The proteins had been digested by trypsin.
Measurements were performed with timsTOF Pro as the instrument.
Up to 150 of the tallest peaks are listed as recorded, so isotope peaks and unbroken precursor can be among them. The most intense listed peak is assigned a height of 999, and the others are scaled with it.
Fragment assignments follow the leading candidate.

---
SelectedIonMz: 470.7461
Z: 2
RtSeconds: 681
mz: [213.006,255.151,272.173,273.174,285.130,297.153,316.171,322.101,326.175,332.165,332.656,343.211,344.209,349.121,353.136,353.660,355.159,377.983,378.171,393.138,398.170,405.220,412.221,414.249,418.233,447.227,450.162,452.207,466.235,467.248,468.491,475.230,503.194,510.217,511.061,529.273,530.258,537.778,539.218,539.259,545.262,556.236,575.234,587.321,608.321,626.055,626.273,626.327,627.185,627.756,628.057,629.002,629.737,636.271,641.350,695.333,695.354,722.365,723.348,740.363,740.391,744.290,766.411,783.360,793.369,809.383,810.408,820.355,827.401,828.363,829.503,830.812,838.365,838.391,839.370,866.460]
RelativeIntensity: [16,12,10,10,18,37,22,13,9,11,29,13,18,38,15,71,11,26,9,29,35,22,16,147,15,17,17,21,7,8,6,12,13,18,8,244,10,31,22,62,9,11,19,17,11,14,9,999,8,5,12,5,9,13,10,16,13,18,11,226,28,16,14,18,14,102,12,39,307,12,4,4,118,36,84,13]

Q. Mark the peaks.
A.
| m/z | ion |
|---|---|
| 272.173 | y2+ +PR |
| 343.211 | y3+ +A |
| 414.249 | y4+ +A |
| 529.273 | y5+ +D |
| 626.327 | y6+ +P |
| 740.363 | y7+ +N |
| 827.401 | y8+ +S |
| 412.221 | b4+ |
| 255.151 | y2-NH3+ |
| 608.321 | y6-H2O+ |
| 722.365 | y7-H2O+ |
| 723.348 | y7-NH3+ |
| 809.383 | y8-H2O+ |
| 297.153 | b3-H2O+ |
| 510.217 | b5-NH3+ |
| 398.170 | int. NPDA |

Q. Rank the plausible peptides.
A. ISNPDAAPR
Confidence in the match: high, 99%

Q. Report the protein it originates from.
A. Tol-Pal system protein TolB (tolB, Q57BI3), residues 90 to 98.

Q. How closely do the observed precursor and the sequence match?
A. Theoretical m/z = 470.7460, thus error = +0.3 ppm.